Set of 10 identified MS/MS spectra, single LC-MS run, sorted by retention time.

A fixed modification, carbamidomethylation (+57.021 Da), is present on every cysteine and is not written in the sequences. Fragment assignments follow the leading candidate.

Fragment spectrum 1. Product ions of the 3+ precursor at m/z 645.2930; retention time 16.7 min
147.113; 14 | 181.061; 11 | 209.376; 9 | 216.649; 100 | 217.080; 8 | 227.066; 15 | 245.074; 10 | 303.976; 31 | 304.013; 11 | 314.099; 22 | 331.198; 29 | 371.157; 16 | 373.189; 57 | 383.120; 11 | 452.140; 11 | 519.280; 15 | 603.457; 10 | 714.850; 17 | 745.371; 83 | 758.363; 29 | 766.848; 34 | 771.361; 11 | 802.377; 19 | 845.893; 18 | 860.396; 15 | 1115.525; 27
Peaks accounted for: 147.113 -> y_1 +K, 331.198 -> y_3 +PS, 519.280 -> y_5 +ST, 745.371 -> y_7 +PE, 373.189 -> y_7++, 860.396 -> y_8 +D, 1115.525 -> y_11 +PSA, 714.850 -> y_14++ +GQK, 758.363 -> y_15++ +S, 245.074 -> b_2 +ED, 227.066 -> b_2-H2O, 314.099 -> b_3-H2O, 217.080 -> a_2, 371.157 -> PSAD internal
Shortlist:
#1 EDSSSGQKPSADPESTPSK (0.99)
Formula: C77H124N22O36 | Error: +1.2 ppm | Order not fixed by the main ion series: E1-D2, G6-K8, P9-A11, P13-E14, S15-T16, P17-S18

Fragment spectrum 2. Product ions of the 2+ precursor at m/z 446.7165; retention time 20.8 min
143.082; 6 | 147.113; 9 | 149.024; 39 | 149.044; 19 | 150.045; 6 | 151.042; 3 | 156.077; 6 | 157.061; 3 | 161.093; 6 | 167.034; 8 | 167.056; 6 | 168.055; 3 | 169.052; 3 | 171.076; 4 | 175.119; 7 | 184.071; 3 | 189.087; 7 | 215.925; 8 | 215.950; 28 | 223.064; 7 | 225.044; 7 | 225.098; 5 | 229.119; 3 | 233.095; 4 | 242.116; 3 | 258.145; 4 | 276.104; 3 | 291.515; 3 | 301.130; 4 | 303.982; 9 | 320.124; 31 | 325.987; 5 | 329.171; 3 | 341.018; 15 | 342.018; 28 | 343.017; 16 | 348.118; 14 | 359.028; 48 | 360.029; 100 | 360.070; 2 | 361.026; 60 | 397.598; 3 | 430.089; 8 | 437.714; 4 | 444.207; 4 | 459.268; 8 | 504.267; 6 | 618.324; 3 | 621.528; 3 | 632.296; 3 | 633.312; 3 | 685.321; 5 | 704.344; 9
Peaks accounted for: 504.267 -> y_4, 633.312 -> y_5 +E, 704.344 -> y_6 +A, 189.087 -> b_2 +ST, 632.296 -> b_6, 171.076 -> b_2-H2O, 242.116 -> b_3-H2O, 161.093 -> a_2, 437.714 -> prec-H2O++
Shortlist:
#1 STAEKDEL (0.90)
Formula: C36H61N9O17 | Error: -0.1 ppm | Order not fixed by the main ion series: S1-T2, K5-D6, E7-L8

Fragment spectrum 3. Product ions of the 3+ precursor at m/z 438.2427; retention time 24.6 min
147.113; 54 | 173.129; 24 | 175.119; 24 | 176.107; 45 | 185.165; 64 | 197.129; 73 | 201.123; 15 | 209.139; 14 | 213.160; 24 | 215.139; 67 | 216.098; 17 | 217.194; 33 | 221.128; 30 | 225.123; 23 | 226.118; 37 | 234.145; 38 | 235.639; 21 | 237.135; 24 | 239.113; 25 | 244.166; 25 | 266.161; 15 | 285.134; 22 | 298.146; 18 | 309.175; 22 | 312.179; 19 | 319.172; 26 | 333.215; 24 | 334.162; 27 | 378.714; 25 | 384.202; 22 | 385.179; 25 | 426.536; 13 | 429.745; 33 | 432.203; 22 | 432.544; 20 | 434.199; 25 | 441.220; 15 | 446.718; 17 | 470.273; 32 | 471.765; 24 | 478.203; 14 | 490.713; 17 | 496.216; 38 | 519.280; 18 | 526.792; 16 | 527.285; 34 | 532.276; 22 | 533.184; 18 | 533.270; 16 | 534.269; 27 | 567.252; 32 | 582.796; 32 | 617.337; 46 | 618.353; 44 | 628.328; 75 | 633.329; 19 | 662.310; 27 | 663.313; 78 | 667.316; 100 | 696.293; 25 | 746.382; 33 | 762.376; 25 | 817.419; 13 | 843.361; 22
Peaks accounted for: 147.113 -> y_1 +K, 244.166 -> y_2 +P, 628.328 -> y_6, 378.714 -> y_7++ +K, 471.765 -> y_9++ +SV, 526.792 -> y_10-H2O++, 527.285 -> y_10-NH3++, 225.123 -> b_2-H2O, 215.139 -> a_2
Shortlist:
#1 ELQSVKPSEAPK (0.90)
Formula: C57H97N15O20 | Error: +2.2 ppm | Order not fixed by the main ion series: E1-Q3, S4-V5, P7-A10
Likely also present: HTEQAEFHVSK, 3+, precursor 438.21. Ions: 234.145 -> y_2, 239.113 -> b_2, 333.215 -> y_3, 470.273 -> y_4, 496.216 -> b_4, 567.252 -> b_5, 617.337 -> y_5, 696.293 -> b_6, 746.382 -> y_6, 817.419 -> y_7, 843.361 -> b_7

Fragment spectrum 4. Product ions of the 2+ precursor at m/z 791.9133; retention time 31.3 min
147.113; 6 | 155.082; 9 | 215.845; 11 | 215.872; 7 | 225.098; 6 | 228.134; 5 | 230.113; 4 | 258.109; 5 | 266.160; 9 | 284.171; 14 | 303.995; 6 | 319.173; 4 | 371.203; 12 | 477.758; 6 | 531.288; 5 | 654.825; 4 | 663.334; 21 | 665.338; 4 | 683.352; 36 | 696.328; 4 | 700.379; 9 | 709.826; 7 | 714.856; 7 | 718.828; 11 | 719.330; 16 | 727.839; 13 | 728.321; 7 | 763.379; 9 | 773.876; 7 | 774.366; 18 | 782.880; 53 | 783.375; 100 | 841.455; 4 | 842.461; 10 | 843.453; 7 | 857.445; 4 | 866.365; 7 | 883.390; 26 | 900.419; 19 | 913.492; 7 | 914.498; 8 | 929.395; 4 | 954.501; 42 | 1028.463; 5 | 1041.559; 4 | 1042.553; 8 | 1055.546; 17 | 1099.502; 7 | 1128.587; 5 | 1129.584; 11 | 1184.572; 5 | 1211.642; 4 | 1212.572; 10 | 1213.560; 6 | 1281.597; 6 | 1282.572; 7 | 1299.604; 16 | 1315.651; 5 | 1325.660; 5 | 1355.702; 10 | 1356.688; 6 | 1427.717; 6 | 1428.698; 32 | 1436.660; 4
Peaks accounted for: 531.288 -> y_5, 857.445 -> y_8 +PQT, 954.501 -> y_9 +P, 477.758 -> y_9++, 1055.546 -> y_10 +T, 1211.642 -> y_12 +GV, 1355.702 -> y_14 +GS, 228.134 -> b_2 +VQ
Shortlist:
#1 VQGSGVTPPQTPTGTR (0.90)
Formula: C66H111N21O24 | Error: +0.6 ppm | Order not fixed by the main ion series: V1-Q2, G3-S4, G5-V6, P9-T11, P12-R16

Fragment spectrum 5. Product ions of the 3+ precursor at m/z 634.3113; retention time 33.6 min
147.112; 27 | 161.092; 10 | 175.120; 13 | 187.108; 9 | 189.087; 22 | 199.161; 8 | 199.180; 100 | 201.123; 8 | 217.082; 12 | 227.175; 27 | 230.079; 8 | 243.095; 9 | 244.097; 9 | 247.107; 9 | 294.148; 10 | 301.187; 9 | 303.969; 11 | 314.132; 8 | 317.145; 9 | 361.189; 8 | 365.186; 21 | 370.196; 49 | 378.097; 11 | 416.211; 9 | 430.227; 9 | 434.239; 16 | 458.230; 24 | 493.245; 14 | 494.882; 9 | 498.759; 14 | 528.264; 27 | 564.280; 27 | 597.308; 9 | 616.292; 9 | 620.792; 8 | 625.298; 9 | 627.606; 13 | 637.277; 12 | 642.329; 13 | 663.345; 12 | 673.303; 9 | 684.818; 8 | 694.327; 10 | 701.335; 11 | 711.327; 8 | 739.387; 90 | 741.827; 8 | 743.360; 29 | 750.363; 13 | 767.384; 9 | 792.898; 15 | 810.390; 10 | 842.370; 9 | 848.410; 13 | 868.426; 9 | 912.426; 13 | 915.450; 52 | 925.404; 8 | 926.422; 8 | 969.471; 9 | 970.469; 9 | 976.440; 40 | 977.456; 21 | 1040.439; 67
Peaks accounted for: 147.112 -> y_1 +K, 915.450 -> y_8, 458.230 -> y_8++, 743.360 -> y_13++, 792.898 -> y_14++ +V, 189.087 -> b_2 +TS, 317.145 -> b_3 +Q, 416.211 -> b_4 +V, 201.123 -> y_2-NH3, 498.759 -> y_9-H2O++, 620.792 -> y_11-NH3++, 684.818 -> y_12-H2O++, 848.410 -> y_15-NH3++, 161.092 -> a_2
Shortlist:
#1 TSQVVEQDVPEEADRAK (0.90)
Formula: C78H129N23O32 | Error: -2.8 ppm | Order not fixed by the main ion series: T1-S2, V5-V9, P10-A16
Likely also present: LIDDM[+15.9949]VAQAM[+15.9949]K, 2+, precursor 633.81. Ions: 227.175 -> b_2, 294.148 -> y_2, 365.186 -> y_3, 493.245 -> y_4, 564.280 -> y_5, 663.345 -> y_6, 925.404 -> y_8, 1040.439 -> y_9

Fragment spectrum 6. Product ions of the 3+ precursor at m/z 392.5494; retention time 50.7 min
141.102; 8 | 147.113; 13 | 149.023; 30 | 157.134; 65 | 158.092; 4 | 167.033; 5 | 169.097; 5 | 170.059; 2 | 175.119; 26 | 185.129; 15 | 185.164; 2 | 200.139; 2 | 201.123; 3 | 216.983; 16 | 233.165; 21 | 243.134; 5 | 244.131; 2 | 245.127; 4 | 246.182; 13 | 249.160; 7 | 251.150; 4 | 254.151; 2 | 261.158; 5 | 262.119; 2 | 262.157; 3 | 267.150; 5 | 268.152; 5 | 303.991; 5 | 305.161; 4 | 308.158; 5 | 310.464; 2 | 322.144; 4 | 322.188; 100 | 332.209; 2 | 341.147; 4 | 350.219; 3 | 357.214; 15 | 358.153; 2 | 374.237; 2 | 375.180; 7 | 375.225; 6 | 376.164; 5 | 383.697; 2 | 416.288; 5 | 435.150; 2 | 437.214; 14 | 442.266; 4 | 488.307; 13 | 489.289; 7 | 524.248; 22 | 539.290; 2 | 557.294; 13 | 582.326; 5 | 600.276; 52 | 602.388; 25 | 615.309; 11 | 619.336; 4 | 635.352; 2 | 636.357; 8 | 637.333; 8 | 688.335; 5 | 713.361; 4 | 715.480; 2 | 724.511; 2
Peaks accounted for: 147.113 -> y_1 +K, 246.182 -> y_2 +V, 375.225 -> y_3 +E, 488.307 -> y_4 +L, 442.266 -> b_4, 557.294 -> b_5 +D, 688.335 -> b_6 +M, 357.214 -> y_3-H2O
Shortlist:
#1 KLEADMLEVK (0.90)
Formula: C51H90N12O17S | Error: -0.3 ppm | Order not fixed by the main ion series: K1-A4

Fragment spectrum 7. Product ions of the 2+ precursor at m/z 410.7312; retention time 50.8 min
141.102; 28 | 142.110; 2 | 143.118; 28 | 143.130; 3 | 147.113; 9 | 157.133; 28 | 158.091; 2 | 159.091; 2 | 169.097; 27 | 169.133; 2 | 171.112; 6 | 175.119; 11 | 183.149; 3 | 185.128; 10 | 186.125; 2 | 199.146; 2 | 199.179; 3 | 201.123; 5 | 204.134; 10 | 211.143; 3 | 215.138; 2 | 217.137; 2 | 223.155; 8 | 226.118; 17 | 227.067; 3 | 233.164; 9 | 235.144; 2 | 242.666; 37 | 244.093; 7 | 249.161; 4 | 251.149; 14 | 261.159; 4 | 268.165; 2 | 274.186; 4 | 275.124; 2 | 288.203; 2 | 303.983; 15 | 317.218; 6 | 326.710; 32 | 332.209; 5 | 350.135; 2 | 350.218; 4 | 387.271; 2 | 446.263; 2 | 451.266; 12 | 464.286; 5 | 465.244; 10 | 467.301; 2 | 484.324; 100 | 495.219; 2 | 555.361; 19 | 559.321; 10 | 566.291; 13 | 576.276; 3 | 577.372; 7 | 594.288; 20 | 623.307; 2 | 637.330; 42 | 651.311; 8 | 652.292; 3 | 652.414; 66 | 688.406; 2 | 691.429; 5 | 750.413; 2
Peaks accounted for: 147.113 -> y_1 +K, 204.134 -> y_2 +G, 317.218 -> y_3 +L, 464.286 -> y_4 +F, 577.372 -> y_5 +L, 244.093 -> b_2 +DQ, 186.125 -> y_2-H2O, 688.406 -> y_6-NH3, 227.067 -> b_2-NH3
Shortlist:
#1 DQLFLGK (0.90)
Formula: C38H61N9O11 | Error: -1.5 ppm | Order not fixed by the main ion series: D1-Q2
Likely also present: ALADYIR, 2+, precursor 411.23. Ions: 175.119 -> y_1, 185.128 -> b_2, 288.203 -> y_2, 451.266 -> y_3, 566.291 -> y_4, 637.330 -> y_5, 750.413 -> y_6

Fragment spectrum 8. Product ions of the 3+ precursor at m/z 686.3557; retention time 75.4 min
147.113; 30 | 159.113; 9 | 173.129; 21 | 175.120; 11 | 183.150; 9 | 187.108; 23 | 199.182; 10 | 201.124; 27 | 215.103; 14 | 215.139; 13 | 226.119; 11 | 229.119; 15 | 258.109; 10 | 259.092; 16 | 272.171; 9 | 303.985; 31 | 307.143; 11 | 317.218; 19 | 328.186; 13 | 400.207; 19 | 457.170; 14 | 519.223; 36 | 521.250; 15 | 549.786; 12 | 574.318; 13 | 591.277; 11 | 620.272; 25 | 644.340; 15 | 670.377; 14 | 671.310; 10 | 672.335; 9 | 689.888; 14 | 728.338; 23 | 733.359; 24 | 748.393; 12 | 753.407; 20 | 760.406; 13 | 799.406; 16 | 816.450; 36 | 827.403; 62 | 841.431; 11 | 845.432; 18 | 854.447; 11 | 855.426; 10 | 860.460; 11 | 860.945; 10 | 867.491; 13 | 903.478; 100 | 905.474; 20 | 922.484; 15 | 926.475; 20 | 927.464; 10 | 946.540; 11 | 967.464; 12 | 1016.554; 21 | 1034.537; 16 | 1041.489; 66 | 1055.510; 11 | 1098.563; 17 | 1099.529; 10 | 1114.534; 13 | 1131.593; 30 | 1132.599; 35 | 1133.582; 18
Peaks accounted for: 147.113 -> y_1 +K, 317.218 -> y_3 +GL, 159.113 -> y_3++, 574.318 -> y_5 +QE, 816.450 -> y_7 +EL, 903.478 -> y_8 +S, 1016.554 -> y_9 +I, 1131.593 -> y_10 +D, 229.119 -> b_2 +LD, 671.310 -> b_6, 728.338 -> b_7 +G, 827.403 -> b_8 +V, 926.475 -> b_9 +V, 1041.489 -> b_10 +D, 521.250 -> b_10++, 670.377 -> y_6-NH3, 799.406 -> y_7-NH3, 400.207 -> y_7-NH3++, 733.359 -> b_14-H2O++, 201.124 -> a_2, 187.108 -> VD-CO internal, 215.103 -> VD internal, 258.109 -> QE internal, 328.186 -> VDI internal, 1132.599 -> y_10 iso1
Shortlist:
#1 LDRNGDGVVDISELQEGLK (0.99)
Formula: C86H145N25O33 | Error: +0.8 ppm | Order not fixed by the main ion series: L1-D2, R3-D6, E13-L14, Q15-E16, G17-L18

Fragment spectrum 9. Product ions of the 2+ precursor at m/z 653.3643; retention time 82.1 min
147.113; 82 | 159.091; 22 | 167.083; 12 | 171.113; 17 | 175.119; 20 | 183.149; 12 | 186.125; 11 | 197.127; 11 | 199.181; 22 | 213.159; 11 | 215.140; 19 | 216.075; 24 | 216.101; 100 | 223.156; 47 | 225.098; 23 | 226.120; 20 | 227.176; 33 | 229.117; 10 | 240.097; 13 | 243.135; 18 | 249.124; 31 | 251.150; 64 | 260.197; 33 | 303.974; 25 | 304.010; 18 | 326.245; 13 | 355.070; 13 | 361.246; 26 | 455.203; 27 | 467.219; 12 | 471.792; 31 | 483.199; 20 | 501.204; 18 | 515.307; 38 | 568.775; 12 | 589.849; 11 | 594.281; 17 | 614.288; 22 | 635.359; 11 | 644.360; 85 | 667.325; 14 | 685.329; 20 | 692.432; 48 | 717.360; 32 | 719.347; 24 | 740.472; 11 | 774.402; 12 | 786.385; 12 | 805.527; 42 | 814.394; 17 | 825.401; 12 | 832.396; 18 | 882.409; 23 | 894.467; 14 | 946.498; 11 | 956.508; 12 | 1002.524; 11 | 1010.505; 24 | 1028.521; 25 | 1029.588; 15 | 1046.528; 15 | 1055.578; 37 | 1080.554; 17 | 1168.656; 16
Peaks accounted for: 147.113 -> y_1 +K, 260.197 -> y_2 +I, 361.246 -> y_3 +T, 692.432 -> y_6 +AFL, 805.527 -> y_7 +I, 471.792 -> y_8++ +H, 515.307 -> y_9++ +S, 501.204 -> b_4, 614.288 -> b_5 +I, 685.329 -> b_6 +A, 832.396 -> b_7 +F, 1046.528 -> b_9 +LT, 483.199 -> b_4-H2O, 667.325 -> b_6-H2O, 814.394 -> b_7-H2O, 1028.521 -> b_9-H2O, 249.124 -> a_2, 644.360 -> prec-H2O++
Shortlist:
#1 EFSHIAFLTIK (0.99)
Formula: C63H96N14O16 | Error: +0.9 ppm | Order not fixed by the main ion series: E1-F2

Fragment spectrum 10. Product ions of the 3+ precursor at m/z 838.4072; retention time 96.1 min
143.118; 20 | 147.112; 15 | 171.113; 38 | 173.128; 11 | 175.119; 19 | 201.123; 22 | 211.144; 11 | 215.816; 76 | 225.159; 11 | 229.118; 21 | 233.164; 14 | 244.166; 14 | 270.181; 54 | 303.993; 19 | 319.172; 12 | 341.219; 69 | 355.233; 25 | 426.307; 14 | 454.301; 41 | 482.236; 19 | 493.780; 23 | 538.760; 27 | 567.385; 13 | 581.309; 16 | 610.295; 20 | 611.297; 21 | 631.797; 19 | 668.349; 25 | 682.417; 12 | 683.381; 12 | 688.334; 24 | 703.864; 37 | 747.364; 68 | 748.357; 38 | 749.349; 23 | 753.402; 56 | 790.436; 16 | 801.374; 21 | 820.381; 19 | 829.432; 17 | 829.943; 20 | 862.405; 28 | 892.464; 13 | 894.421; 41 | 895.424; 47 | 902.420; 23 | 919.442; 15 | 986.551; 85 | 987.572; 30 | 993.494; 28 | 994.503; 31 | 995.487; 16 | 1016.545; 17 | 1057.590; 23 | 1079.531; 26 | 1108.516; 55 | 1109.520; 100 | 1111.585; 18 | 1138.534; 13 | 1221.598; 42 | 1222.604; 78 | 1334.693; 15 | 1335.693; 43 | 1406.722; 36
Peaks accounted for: 147.112 -> y_1 +K, 747.364 -> y_6, 862.405 -> y_7 +D, 1138.534 -> y_9 +YI, 211.144 -> b_2 +IP, 538.760 -> b_9++, 688.334 -> b_12++ +IAD
Shortlist:
#1 IPEIWEGHNIADYIDPDIM[+15.9949]QK (0.90)
Formula: C113H169N27O36S | Error: +2.1 ppm | Order not fixed by the main ion series: I1-P2, E3-N9, I10-D12, Y13-I14, P16-Q20
Likely also present: AVVALIDVFHQYSGR, 2+, precursor 837.95. Ions: 171.113 -> b_2, 175.119 -> y_1, 270.181 -> b_3, 319.172 -> y_3, 341.219 -> b_4, 454.301 -> b_5, 482.236 -> y_4, 567.385 -> b_6, 610.295 -> y_5, 894.421 -> y_7, 993.494 -> y_8, 1108.516 -> y_9, 1221.598 -> y_10

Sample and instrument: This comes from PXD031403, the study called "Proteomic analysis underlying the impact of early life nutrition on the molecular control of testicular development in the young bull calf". Biological source: Bos taurus. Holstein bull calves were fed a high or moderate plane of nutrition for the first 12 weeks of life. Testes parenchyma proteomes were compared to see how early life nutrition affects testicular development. Conditions of this sample: material: testes parenchyma. The peptides come from proteins digested with trypsin. The instrument was Q Exactive, and the fragmentation method was HCD.